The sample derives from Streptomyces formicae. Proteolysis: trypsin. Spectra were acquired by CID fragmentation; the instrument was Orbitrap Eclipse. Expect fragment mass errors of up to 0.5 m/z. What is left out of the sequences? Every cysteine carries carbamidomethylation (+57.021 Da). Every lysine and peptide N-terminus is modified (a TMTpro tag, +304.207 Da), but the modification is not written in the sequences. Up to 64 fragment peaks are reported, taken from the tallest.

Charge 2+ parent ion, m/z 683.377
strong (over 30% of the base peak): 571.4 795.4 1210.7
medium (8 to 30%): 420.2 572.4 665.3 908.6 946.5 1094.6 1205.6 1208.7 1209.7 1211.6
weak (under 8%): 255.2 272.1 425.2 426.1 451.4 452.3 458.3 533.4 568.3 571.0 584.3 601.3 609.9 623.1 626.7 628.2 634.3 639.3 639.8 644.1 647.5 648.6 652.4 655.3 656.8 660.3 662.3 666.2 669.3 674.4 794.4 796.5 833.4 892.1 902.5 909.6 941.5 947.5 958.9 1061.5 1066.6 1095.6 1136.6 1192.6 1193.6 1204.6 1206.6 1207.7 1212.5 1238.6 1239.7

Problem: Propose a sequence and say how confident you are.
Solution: DLFDLWPR [0.99]

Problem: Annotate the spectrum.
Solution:
m/z 255.2: y2-17
m/z 272.1: y2
m/z 420.2: b1
m/z 458.3: y3
m/z 533.4: b2
m/z 571.4: y4
m/z 572.4: y4 13C
m/z 669.3: y5-17
m/z 674.4: precursor-18(2+)
m/z 795.4: b4
m/z 796.5: b4 13C
m/z 833.4: y6
m/z 908.6: b5
m/z 909.6: b5 13C
m/z 946.5: y7
m/z 947.5: y7 13C
m/z 1066.6: a6
m/z 1094.6: b6
m/z 1095.6: b6 13C